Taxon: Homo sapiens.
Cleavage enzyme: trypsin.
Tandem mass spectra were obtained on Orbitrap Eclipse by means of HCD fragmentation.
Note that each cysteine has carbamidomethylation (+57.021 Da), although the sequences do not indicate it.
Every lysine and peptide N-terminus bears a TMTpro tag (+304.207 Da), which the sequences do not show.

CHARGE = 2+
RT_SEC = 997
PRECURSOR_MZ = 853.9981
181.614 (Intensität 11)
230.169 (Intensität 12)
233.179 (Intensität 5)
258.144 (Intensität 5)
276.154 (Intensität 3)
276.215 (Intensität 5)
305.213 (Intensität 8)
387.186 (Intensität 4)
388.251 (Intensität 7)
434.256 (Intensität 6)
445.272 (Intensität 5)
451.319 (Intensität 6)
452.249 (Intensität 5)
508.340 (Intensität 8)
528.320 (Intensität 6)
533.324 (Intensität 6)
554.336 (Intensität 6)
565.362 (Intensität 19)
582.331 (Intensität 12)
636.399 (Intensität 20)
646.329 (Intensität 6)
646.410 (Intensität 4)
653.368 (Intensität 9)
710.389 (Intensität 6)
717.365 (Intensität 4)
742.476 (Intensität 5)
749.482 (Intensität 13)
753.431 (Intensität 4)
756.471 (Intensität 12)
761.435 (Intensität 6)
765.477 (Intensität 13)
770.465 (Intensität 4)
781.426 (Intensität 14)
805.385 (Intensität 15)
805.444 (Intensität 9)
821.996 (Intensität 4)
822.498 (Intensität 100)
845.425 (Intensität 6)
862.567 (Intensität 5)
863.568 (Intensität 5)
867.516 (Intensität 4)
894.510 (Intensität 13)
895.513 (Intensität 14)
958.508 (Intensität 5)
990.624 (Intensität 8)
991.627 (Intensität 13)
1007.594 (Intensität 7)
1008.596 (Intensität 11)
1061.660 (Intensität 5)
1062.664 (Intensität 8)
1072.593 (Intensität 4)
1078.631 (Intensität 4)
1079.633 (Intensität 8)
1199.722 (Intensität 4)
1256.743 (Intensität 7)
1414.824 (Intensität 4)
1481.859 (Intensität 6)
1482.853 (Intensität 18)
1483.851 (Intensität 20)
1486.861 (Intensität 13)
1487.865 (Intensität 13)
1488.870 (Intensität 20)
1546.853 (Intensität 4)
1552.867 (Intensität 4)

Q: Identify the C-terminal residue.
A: Residue: lysine (K).

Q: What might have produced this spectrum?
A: {"M[Oxidation]GHAGAIIAGGK": "99%"}

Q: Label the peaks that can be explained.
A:
ion	m/z
y1 +K	451.319
y2 +G	508.340
y3 +G	565.362
y4 +A	636.399
y5 +I	749.482
y6 +I	862.567
y8 +GA	990.624
y9 +A	1061.660
b1 +M[Oxidation]	452.249
b3 +GH	646.329
b4 +A	717.365
b6 +GA	845.425
b7 +I	958.508
b2-CH4SO	445.272
b3-CH4SO	582.331
b4-CH4SO	653.368
b5-CH4SO	710.389
b6-CH4SO	781.426
b7-CH4SO	894.510
b8-CH4SO	1007.594
b9-CH4SO	1078.631
parent-CH4SO²⁺	821.996
cleaved tag	305.213
y6 M+1	863.568
b7-CH4SO M+1	895.513